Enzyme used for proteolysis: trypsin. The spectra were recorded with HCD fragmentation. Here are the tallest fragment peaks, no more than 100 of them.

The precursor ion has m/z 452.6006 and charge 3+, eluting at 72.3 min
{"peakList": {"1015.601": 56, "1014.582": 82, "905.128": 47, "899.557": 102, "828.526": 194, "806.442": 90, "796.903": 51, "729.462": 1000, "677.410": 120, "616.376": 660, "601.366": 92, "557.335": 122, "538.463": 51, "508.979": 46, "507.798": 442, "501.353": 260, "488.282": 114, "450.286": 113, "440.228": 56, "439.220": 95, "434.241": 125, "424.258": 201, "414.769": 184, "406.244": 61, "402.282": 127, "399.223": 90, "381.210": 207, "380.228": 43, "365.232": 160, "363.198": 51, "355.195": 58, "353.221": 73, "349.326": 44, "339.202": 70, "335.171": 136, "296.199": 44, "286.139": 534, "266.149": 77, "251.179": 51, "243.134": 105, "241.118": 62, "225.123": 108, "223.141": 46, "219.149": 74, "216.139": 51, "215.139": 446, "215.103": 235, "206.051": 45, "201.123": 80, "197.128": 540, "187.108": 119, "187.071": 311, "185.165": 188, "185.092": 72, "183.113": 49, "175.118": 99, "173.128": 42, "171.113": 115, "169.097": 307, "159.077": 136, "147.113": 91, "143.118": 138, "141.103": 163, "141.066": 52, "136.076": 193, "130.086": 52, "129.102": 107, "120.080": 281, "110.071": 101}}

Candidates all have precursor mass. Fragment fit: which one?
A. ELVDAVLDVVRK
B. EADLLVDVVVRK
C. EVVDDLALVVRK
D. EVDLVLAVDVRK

A (ELVDAVLDVVRK). b and y ions matched to peaks: 15 for A, 4 for B, 4 for C and 5 for D.

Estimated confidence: high
Annotation: 129.10 is y1-H2O+, 130.09 is y1-NH3+, 143.12 is int AV-CO, 147.11 is y1+, 159.08 is int DA-CO, 171.11 is int AV, 187.07 is int DA, 187.11 is int VD-CO, 215.10 is int VD, 215.14 is a2+, 225.12 is b2-H2O+, 243.13 is b2+, 251.18 is y4++, 286.14 is int VDA, 365.23 is y6++, 399.22 is int LVDA, 402.28 is y3+, 414.77 is y7++, 439.22 is b4-H2O+, 450.29 is y8++, 501.35 is y4+, 507.80 is y9++, 557.34 is y10++, 616.38 is y5+, 729.46 is y6+, 828.53 is y7+, 899.56 is y8+, 1014.58 is y9+